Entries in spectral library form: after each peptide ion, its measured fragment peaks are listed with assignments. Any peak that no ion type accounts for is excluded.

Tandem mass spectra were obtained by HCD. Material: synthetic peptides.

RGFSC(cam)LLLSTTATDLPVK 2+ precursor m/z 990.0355
	{129.10, 13.4%} <y1-H2O>
	{130.09, 15.5%} <y1-NH3>
	{145.10, 2.4%} <int TA-CO>
	{147.11, 33.8%} <y1>
	{155.08, 2.1%} <int TA-H2O>
	{169.13, 43.2%} <int PV-CO>
	{173.09, 4.5%} <int TA>
	{183.15, 4.7%} <int LP-CO>
	{197.13, 23.2%} <int PV>
	{201.12, 2.7%} <int LS>
	{211.14, 6.4%} <int LP>
	{217.08, 2.9%} <int TD>
	{228.17, 3.3%} <y2-H2O>
	{246.18, 19.4%} <y2>
	{270.11, 3.1%} <int ATD-H2O>
	{288.12, 2.1%} <int ATD>
	{310.21, 2.3%} <int LPV>
	{325.22, 3.6%} <y3-H2O>
	{343.23, 66.9%} <y3>
	{361.17, 5.9%} <int STTA>
	{387.21, 2.0%} <int C(cam)LL>
	{389.17, 2.1%} <int TATD>
	{456.32, 17.8%} <y4>
	{508.77, 3.5%} <b9-H2O++>
	{517.77, 6.7%} <b9++>
	{571.34, 1.7%} <y5>
	{580.27, 2.1%} <a5>
	{591.23, 2.1%} <b5-NH3>
	{608.26, 6.4%} <b5>
	{609.82, 8.2%} <b11-H2O++>
	{645.34, 2.1%} <b12-H2O++>
	{672.40, 1.7%} <y6>
	{693.35, 6.2%} <a6>
	{704.32, 3.3%} <b6-NH3>
	{721.34, 19.5%} <b6>
	{806.43, 10.9%} <a7>
	{817.40, 4.3%} <b7-NH3>
	{834.43, 36.0%} <b7>
	{919.52, 13.5%} <a8>
	{930.48, 2.9%} <b8-NH3>
	{947.51, 28.0%} <b8>
	{1006.56, 4.0%} <a9>
	{1016.53, 4.2%} <b9-H2O>
	{1034.54, 11.7%} <b9>
	{1107.60, 6.3%} <a10>
	{1117.57, 4.2%} <b10-H2O>
	{1135.60, 6.4%} <b10>
	{1218.63, 3.4%} <b11-H2O>
	{1236.65, 4.8%} <b11>
	{1279.68, 5.0%} <a12>
	{1307.67, 3.4%} <b12>
	{1390.72, 2.1%} <b13-H2O>
	{1391.72, 3.0%} <b13-H2O M+1>
	{1505.75, 5.6%} <b14-H2O>
	{1506.73, 17.5%} <b14-NH3>
	{1523.75, 100.0%} <b14>
	{1608.84, 4.8%} <a15>
	{1636.84, 6.8%} <b15>
	{1805.95, 1.7%} <y17-NH3>
Probability correct: 0.99

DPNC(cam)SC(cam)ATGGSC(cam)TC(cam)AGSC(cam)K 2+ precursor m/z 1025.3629
	{129.10, 6.2%} <y1-H2O>
	{133.04, 14.2%} <immonium C(cam)>
	{185.09, 24.5%} <a2>
	{195.08, 7.0%} <b2-H2O>
	{212.10, 22.4%} <int PN>
	{213.09, 21.0%} <b2>
	{248.07, 12.4%} <int C(cam)S>
	{275.08, 21.2%} <int NC(cam)>
	{307.14, 31.2%} <y2>
	{310.10, 10.3%} <b3-NH3>
	{327.13, 18.4%} <b3>
	{372.13, 24.4%} <int PNC(cam)>
	{394.18, 21.9%} <y3>
	{408.10, 9.0%} <int C(cam)SC(cam)>
	{433.19, 6.7%} <y4-H2O>
	{451.20, 55.1%} <y4>
	{459.17, 16.3%} <a4>
	{469.15, 8.5%} <b4-H2O>
	{487.16, 27.5%} <b4>
	{522.23, 42.7%} <y5>
	{556.18, 6.8%} <b5-H2O>
	{574.20, 13.2%} <b5>
	{682.26, 42.9%} <y6>
	{734.23, 9.9%} <b6>
	{783.30, 23.8%} <y7>
	{805.26, 12.7%} <b7>
	{862.29, 6.9%} <y16++>
	{906.31, 9.0%} <b8>
	{943.34, 18.6%} <y8>
	{1030.38, 17.7%} <y9>
	{1087.40, 35.9%} <y10>
	{1144.42, 100.0%} <y11>
	{1227.46, 9.8%} <y12-H2O>
	{1245.46, 59.5%} <y12>
	{1298.48, 11.9%} <y13-H2O>
	{1316.49, 46.5%} <y13>
	{1476.52, 40.7%} <y14>
	{1563.57, 38.0%} <y15>
	{1723.62, 11.7%} <y16>
Probability correct: 0.99